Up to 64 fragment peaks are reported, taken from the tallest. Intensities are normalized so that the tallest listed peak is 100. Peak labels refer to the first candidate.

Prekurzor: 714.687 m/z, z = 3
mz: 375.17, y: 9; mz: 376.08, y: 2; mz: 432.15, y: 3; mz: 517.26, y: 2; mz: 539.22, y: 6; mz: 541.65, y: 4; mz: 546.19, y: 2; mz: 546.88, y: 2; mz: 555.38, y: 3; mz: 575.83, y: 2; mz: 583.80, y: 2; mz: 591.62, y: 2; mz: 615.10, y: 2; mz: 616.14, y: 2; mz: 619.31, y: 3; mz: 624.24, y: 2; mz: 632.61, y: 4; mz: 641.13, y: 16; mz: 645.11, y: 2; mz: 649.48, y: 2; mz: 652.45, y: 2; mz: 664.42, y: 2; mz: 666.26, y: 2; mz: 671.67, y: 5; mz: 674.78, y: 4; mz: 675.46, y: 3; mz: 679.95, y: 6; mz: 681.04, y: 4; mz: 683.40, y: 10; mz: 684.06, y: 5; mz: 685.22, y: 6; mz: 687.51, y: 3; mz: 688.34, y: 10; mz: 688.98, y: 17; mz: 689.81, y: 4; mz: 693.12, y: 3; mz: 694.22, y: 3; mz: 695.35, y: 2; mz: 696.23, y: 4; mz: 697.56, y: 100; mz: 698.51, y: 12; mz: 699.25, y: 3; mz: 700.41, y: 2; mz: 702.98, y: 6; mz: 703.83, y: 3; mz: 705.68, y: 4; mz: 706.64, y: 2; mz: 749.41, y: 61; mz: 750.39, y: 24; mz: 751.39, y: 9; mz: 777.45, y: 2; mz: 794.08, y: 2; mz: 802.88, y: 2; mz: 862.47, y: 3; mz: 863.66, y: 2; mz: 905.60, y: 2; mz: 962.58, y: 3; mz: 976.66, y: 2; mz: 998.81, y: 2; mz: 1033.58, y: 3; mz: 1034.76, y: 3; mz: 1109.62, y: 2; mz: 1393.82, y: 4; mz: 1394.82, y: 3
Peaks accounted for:
539.22  y4
652.45  y5 +I
749.41  y6 +P
375.17  y6^2+
862.47  y7 +L
976.66  y8 +N
1033.58  y9 +G
517.26  y9^2+
619.31  y11^2+ +GF
683.40  y12^2+ +Q
777.45  b6
905.60  b7 +Q
962.58  b8 +G
1109.62  b9 +F
555.38  b9^2+
583.80  b10^2+ +G
641.13  b11^2+ +N
1393.82  b12 +L
697.56  b12^2+
688.34  b12-H2O^2+
750.39  y6 13C
863.66  y7 13C
1394.82  b12 13C
Call: IDRYTQQGFGNLPIC[Propionamide]M[Oxidation]AK, probability 0.75; else something else, probability 0.25

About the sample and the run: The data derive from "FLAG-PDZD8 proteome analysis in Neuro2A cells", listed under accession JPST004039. The sample was prepared from Mus musculus. Sample details: strain: Neuro2A; material: cells; extract: anti-FLAG immunoprecipitate. Digestion of the proteins employed trypsin. Which instrument? LTQ Orbitrap. Fragments were measured at unit resolution, so match them within 0.5 m/z.